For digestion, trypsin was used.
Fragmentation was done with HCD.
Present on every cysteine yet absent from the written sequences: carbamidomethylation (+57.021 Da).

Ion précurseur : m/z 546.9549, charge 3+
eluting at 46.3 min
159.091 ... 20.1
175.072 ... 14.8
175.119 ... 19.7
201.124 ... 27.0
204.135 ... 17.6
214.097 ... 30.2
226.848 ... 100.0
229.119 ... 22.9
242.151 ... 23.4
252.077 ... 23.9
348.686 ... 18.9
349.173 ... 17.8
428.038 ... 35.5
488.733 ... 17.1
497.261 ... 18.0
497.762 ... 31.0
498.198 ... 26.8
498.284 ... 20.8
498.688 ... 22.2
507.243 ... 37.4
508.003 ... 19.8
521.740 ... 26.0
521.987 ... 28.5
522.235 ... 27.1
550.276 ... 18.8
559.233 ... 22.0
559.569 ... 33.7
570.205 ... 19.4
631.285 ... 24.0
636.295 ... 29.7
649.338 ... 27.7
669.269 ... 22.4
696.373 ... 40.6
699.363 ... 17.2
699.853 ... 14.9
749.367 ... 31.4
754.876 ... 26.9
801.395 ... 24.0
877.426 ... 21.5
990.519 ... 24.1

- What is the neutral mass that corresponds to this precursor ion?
  The value is 1637.843 Da, the product of (m/z − 1.00728) and 3.

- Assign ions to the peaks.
  507.243 (y_5); 749.367 (y_7); 636.295 (y_6); 649.338 (b_6); 754.876 (y_14-17(2+)); 990.519 (y_9); 242.151 (b_2); 877.426 (y_8); 550.276 (b_5); 349.173 (y_3); 699.363 (y_13(2+))

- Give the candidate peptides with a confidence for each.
  LQNGHVLQLESASDK (0.99)